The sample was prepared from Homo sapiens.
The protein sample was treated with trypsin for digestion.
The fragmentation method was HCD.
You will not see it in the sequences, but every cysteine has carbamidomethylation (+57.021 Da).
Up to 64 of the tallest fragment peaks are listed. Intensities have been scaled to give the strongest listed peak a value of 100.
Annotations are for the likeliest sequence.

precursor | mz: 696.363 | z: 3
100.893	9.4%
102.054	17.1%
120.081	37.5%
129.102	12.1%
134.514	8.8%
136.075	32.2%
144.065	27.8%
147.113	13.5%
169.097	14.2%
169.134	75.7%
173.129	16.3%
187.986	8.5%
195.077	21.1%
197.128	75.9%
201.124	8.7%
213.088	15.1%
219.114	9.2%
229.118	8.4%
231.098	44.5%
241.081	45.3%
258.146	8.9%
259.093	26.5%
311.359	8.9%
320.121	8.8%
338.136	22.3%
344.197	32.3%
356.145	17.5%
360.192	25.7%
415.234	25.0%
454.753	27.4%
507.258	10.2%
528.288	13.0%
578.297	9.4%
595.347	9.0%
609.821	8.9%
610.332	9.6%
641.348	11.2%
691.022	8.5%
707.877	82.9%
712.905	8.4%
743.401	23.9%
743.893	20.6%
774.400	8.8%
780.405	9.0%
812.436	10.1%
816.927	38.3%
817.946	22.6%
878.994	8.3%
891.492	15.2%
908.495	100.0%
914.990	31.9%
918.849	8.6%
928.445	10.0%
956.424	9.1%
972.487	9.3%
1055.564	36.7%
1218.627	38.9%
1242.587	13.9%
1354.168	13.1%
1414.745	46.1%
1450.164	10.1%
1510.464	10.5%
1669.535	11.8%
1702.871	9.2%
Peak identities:
y1: 147.113
y7: 908.495
y7++: 454.753
y8: 1055.564
y8++: 528.288
y9: 1218.627
y9++: 609.821
y11: 1414.745
y11++: 707.877
y12++: 743.401
y13++: 816.927
y15++: 914.990
y15+++: 610.332
b2: 259.093
b3: 356.145
y1-H2O: 129.102
b2-H2O: 241.081
b3-H2O: 338.136
a1: 144.065
a2: 231.098
AP internal: 169.097
PV-CO internal: 169.134
PV internal: 197.128
FA internal: 219.114
PVF internal: 344.197
PVY internal: 360.192
PVFA internal: 415.234
PVYF internal: 507.258
imm E: 102.054
imm F: 120.081
imm Y: 136.075
Top candidate: (ac)-ESPVFAPVYFPEELHRK
P(correct): 90%
Mods: acetylation on the N-terminus; Formula: C99H143N23O27; Bonds covered: 9 of 16; Organism: Homo sapiens; Stretches of unproven order: E1-S2, P7-V8, P11-R16